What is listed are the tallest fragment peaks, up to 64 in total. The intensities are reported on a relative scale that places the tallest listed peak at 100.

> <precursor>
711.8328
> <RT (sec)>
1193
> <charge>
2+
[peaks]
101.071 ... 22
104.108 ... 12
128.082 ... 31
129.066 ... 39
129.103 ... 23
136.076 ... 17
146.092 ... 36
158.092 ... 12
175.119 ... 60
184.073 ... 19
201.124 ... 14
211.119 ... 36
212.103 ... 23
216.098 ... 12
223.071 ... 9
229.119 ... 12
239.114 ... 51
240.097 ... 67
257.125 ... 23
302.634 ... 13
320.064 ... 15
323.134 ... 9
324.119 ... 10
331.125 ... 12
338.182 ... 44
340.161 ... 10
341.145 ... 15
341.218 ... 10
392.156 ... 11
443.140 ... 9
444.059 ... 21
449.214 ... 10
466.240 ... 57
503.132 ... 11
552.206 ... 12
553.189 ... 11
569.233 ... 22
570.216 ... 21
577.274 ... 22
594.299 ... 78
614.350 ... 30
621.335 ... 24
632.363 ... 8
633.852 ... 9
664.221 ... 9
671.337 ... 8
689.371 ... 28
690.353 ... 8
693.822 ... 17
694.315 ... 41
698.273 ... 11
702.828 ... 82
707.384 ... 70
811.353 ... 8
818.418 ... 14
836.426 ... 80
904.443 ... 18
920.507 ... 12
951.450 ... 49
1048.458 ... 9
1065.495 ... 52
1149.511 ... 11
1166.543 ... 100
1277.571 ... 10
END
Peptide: QQTNDELQQYR
Chance of being right: 99%
Precursor mass error: -1.7 ppm; Explained intensity: 64%; Source protein: Lamin (EmuJ_000973400, A0A068YFE8); Location: 300-310; Neutral mass: 1421.651 Da; Order not shown by the fragments: none
Assigned peaks: 175.119 (y1 +R); 338.182 (y2 +Y); 466.240 (y3 +Q); 594.299 (y4 +Q); 707.384 (y5 +L); 836.426 (y6 +E); 951.450 (y7 +D); 1065.495 (y8 +N); 1166.543 (y9 +T); 257.125 (b2 +QQ); 158.092 (y1-17); 449.214 (y3-17); 577.274 (y4-17); 690.353 (y5-17); 818.418 (y6-18); 1149.511 (y9-17); 1277.571 (y10-17); 239.114 (b2-18); 240.097 (b2-17); 340.161 (b3-18); 341.145 (b3-17); 569.233 (b5-18); 570.216 (b5-17); 698.273 (b6-18); 811.353 (b7-18); 101.071 (a1); 702.828 (precursor-18^2); 216.098 (internal TN); 331.125 (internal TND); 136.076 (Imm-Y)

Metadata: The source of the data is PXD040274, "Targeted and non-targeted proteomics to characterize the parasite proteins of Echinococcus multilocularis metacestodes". Organism(s): Echinococcus multilocularis. The digest was prepared with trypsin. Precursor fragmentation: HCD.